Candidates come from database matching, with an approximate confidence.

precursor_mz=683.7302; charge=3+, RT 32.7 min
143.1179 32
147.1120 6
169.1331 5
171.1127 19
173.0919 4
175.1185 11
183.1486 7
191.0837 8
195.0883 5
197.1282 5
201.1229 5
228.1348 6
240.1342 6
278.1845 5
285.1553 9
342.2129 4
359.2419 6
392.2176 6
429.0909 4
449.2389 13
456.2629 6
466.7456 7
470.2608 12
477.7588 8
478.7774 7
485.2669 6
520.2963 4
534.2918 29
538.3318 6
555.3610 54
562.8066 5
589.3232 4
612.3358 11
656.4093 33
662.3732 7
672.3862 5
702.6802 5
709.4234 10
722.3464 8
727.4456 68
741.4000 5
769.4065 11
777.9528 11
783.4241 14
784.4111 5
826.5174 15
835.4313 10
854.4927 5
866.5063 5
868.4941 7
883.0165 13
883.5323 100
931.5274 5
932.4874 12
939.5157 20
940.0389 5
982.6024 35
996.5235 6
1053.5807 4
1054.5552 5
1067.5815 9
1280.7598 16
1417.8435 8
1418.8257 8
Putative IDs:
#1 GLNPIHHGLQVGVATPVIAR | 0.99
Mods: none
Chemical formula: C92H153N29O24
Calculated mass: 2048.1643 Da
Matched intensity: 74%
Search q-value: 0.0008
Protein match: 3-dehydroquinate synthase (HMP0721_1685, E6MHY0)
Protein positions: 292-311
Species: Pseudoramibacter alactolyticus
Measured neutral mass: 2048.169 Da
Residues the ladder does not order: G1-L2, P4-I5, G8-L9, P16-V17, I18-A19
Labelled peaks: 883.5323 is y9+; 727.4456 is y7+; 555.3610 is y5+; 982.6024 is y10+; 656.4093 is y6+; 143.1179 is a2+; 534.2918 is b10++; 939.5157 is b9+; 171.1127 is b2+; 1280.7598 is y13+; 826.5174 is y8+; 883.0165 is y17++; 470.2608 is b9++; 612.3358 is b12++; 769.4065 is b7+; 777.9528 is y15++; 175.1185 is y1+; 709.4234 is y14++; 1067.5815 is b10+; 285.1553 is b3+; 1417.8435 is y14+; 228.1348 is int(LN); 538.3318 is y5-NH3+; 359.2419 is y3+; 866.5063 is y9-NH3+; 931.5274 is y18-NH3++; 278.1845 is y5++; 940.0389 is y18++; 169.1331 is int(PV-CO); 195.0883 is int(HG); 197.1282 is int(PV); 173.0919 is int(AT); 342.2129 is y3-NH3+

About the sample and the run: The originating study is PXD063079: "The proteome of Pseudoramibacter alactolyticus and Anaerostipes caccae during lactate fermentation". Species in the dataset: Anaerostipes caccae and Pseudoramibacter alactolyticus. The sample: material: cells; time: mid-exponential phase. Digestion enzyme: trypsin. Note that the data were acquired on Q Exactive with HCD fragmentation.